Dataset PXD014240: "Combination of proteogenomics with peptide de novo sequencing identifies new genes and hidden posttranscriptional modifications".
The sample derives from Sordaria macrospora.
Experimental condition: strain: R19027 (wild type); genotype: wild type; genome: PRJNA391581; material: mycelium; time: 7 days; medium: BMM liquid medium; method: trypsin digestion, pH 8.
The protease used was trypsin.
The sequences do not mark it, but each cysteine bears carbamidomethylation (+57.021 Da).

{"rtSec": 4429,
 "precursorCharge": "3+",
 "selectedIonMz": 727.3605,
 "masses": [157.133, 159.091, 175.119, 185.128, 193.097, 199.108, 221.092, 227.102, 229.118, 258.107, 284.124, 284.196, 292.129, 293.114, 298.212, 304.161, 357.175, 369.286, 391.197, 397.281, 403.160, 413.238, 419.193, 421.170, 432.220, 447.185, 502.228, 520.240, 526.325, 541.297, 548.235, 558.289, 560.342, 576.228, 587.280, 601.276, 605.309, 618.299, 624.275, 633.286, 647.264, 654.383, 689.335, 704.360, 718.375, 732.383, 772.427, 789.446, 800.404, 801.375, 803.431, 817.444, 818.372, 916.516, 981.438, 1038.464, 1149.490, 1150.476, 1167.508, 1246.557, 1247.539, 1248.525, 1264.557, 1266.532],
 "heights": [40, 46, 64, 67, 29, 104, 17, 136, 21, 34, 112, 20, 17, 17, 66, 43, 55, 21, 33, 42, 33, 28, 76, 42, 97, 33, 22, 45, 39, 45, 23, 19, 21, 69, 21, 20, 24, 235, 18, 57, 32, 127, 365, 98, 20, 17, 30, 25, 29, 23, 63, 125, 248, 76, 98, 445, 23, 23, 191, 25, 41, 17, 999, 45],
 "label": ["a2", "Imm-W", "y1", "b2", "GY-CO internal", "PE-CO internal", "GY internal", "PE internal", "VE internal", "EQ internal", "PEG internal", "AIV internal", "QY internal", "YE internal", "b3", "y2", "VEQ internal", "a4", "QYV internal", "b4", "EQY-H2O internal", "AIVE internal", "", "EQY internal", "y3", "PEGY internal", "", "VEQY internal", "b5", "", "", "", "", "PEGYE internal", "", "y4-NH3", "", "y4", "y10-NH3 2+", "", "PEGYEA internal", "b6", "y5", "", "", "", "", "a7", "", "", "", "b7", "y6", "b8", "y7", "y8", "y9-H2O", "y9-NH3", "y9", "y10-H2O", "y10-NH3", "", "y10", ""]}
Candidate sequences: {"LAIVEQYVPEGYEAWQER": "confident"}
Formula: C100H146N24O31; Mass error: +0.5 ppm; Explained intensity: 87%; Source protein: Uncharacterized protein (SMACR_01691, A0A8S9A144); Residues: 75-92; Taxon: Sordaria macrospora; Residues the ladder does not order: L1-A2